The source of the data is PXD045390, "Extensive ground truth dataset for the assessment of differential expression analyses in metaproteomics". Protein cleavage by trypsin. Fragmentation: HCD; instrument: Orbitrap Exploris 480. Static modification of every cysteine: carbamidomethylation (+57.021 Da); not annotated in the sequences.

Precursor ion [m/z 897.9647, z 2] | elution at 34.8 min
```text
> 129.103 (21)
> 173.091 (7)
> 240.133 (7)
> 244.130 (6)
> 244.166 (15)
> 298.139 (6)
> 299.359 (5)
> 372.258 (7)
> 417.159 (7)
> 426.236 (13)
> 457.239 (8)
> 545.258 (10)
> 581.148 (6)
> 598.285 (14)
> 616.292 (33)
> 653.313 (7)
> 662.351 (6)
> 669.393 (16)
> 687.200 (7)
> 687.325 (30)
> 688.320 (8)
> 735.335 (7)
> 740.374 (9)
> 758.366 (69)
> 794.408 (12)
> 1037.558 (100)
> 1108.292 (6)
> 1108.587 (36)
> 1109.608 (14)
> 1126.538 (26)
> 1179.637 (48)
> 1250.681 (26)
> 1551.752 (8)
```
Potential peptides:
1. ATEDKAAAPEAAPAEKPK, confident, 99%
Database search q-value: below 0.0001
Neutral mass: 1793.915 Da
Interpreted peaks:
| m/z | ion |
|---|---|
| 244.17 | y2 +PK |
| 372.26 | y3 +K |
| 669.39 | y6 +PAE |
| 1037.56 | y10 |
| 1108.59 | y11 +A |
| 1179.64 | y12 +A |
| 1250.68 | y13 +A |
| 173.09 | b2 +AT |
| 417.16 | b4 +ED |
| 545.26 | b5 +K |
| 616.29 | b6 +A |
| 687.33 | b7 +A |
| 758.37 | b8 +A |
| 1126.54 | b12 |
| 1551.75 | b16 |
| 129.10 | y1-H2O |
| 598.29 | b6-H2O |
| 240.13 | int. AAP |
| 244.13 | int. DK |
| 298.14 | int. APE |
| 426.24 | int. PAEK |